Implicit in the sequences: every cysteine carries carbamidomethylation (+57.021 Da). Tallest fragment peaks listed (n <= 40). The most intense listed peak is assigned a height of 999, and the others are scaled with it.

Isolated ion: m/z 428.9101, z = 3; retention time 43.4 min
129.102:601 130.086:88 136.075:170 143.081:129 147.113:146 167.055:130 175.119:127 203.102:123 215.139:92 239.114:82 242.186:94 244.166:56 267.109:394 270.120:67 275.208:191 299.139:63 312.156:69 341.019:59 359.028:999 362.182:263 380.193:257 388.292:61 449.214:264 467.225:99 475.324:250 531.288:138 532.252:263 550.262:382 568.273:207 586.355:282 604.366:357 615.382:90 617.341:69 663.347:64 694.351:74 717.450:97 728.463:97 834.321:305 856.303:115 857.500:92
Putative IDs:
1) HELSTLESLKK 0.99
Molecular formula: C56H97N15O19; Calculated mass: 1283.7085 Da; Error: -0.0 ppm; Intensity explained: 57%; Bond coverage: 9 of 10; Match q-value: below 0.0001; Measured neutral mass: 1283.708 Da
Ions assigned: 147.113 = y1, 275.208 = y2, 388.292 = y3, 475.324 = y4, 604.366 = y5, 717.450 = y6, 267.109 = b2, 380.193 = b3, 467.225 = b4, 568.273 = b5, 449.214 = b8^2, 129.102 = y1-H2O, 130.086 = y1-NH3, 586.355 = y5-H2O, 362.182 = b3-H2O, 550.262 = b5-H2O, 663.347 = b6-H2O, 239.114 = a2, 215.139 = TL internal, 242.186 = LK internal

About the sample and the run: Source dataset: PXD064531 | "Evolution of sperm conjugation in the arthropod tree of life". Cleaved with trypsin. What were the spectra measured on? Orbitrap Fusion Lumos.